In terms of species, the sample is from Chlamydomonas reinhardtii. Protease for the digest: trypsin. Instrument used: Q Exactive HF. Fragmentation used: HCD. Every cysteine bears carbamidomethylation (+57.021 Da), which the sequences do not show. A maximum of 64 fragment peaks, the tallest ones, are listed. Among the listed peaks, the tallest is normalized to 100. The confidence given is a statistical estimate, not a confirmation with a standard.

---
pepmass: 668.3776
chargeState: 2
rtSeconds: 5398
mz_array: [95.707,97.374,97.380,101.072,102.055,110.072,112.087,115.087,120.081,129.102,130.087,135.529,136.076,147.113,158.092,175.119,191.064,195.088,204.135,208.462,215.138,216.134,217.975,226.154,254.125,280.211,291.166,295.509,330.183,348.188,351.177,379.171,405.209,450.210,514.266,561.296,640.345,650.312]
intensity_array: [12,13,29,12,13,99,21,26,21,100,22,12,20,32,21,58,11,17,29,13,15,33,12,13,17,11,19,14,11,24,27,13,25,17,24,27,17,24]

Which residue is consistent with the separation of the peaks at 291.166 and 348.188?
It works out to 57.022, which fits glycine (G) (residue mass 57.021).

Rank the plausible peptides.
PSGHALLVGVGGSGK (99%)

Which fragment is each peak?
110.072 imm. H, 129.102 y1-H2O, 130.087 y1-NH3, 147.113 y1, 204.135 y2, 291.166 y3, 348.188 y4, 351.177 a4, 379.171 b4, 405.209 y5, 450.210 b5, 561.296 y7

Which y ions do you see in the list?
y1, y2, y3, y4, y5 and y7.

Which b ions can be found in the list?
b4 and b5.

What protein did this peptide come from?
Dynein alpha chain, flagellar outer arm (ODA11, Q39610), residues 2709 to 2723; the same sequence is also encoded elsewhere (other genes: 1).